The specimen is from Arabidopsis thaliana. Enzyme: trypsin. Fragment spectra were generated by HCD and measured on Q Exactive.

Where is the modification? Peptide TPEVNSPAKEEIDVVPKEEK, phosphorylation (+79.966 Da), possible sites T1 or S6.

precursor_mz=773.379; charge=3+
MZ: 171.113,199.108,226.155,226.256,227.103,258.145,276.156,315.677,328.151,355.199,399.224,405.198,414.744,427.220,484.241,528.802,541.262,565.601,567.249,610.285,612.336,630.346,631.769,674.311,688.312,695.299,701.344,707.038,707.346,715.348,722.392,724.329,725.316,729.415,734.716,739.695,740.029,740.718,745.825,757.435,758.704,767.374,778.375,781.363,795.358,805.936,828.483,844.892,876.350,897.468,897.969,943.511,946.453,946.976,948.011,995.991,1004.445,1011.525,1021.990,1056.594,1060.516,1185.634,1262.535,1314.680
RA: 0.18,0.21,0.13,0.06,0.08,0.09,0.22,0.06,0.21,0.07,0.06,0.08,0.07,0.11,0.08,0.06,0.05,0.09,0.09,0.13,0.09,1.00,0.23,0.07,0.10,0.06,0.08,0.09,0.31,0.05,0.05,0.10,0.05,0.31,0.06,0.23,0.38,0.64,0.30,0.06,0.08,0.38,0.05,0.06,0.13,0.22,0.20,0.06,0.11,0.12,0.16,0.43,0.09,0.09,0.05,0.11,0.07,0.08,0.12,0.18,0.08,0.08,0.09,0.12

S6 fits b2 at 199.108, b3 at 328.151 and b4 at 427.220; the alternative, T1, fails to. The peptide is TPEVNS[+79.9663]PAKEEIDVVPKEEK; the site is S6.

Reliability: 98%
Ion assignments: a2 at 171.113, b2 at 199.108, internal PK at 226.155, internal PE at 227.103, y2-H2O at 258.145, y2 at 276.156, y5++ at 315.677, b3 at 328.151, internal PKE at 355.199, a4 at 399.224, y3 at 405.198, y7++ at 414.744, b4 at 427.220, internal PKEE at 484.241, y9++ at 528.802, b5 at 541.262, b10++ at 567.249, b6-H3PO4 at 610.285, y5-H2O at 612.336, y5 at 630.346, b11++ at 631.769, b12++ at 688.312, y18+++ at 707.346, y6 at 729.415, y19+++ at 739.695, y19+++ iso1 at 740.029, p-H3PO4+++ at 740.718, b13++ at 745.825, p-H2O+++ at 767.374, b8-H3PO4 at 778.375, b14++ at 795.358, y14++ at 805.936, y7 at 828.483, b15++ at 844.892, b8 at 876.350, y16-H3PO4++ at 897.468, y16-H3PO4++ iso1 at 897.969, y8 at 943.511, y16++ at 946.453, y17++ at 995.991, b9 at 1004.445, y18-H3PO4++ at 1011.525, b18++ at 1021.990, y9 at 1056.594, y18++ at 1060.516, y10 at 1185.634, b11 at 1262.535, y11 at 1314.680